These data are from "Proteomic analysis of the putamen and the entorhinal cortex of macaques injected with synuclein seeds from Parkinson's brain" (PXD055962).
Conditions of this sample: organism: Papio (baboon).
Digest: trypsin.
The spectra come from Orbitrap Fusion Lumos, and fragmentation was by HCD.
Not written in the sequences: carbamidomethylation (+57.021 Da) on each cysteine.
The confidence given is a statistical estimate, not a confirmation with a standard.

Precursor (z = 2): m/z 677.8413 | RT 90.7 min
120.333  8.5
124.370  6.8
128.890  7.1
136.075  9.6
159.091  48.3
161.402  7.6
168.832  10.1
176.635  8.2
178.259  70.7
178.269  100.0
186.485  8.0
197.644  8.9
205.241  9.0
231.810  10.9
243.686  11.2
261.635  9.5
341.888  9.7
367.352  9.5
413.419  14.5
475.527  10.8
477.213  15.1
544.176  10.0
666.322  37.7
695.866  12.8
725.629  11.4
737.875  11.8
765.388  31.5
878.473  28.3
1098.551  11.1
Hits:
#1 KTSCLQYLDAR [60%]
Labelled peaks:
- 765.39: y6
- 878.47: y7
- 477.21: b4
- 136.08: imm. Y